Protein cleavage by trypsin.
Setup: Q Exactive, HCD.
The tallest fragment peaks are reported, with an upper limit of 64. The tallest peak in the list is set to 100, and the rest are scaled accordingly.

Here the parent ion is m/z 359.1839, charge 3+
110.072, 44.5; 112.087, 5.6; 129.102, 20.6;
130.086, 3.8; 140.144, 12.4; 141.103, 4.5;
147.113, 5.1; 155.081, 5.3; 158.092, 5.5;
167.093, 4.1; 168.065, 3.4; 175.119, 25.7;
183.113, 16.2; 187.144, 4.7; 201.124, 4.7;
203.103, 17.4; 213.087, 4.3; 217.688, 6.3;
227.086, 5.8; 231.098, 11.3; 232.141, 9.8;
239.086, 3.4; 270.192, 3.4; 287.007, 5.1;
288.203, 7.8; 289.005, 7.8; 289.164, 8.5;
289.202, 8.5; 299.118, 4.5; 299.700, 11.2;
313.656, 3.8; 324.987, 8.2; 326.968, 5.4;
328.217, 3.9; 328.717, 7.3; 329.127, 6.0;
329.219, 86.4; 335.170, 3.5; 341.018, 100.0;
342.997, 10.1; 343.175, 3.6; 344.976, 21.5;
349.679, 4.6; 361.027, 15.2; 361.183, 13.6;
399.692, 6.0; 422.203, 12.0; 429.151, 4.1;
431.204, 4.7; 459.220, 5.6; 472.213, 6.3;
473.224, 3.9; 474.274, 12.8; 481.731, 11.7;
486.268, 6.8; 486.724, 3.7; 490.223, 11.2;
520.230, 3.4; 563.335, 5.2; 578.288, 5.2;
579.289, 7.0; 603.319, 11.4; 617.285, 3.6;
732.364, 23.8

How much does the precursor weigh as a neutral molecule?
It comes to 1074.530 Da, via (m/z − 1.00728) × 3.

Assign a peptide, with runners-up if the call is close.
#1 ITEEQDKGR	98%

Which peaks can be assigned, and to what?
{"175.119": "y1", "232.141": "y2", "603.319": "y5", "732.364": "y6", "431.204": "y7²⁺", "481.731": "y8²⁺", "473.224": "b4", "158.092": "y1-NH3", "422.203": "y7-H2O²⁺", "187.144": "a2", "112.087": "Imm-R-NH3"}

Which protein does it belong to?
Protein AHNAK2 (AHNAK2, Q8IVF2), residues 565 to 573.

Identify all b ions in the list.
b4.

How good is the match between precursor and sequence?
The deviation from the calculated m/z of 359.1841 is -0.6 ppm.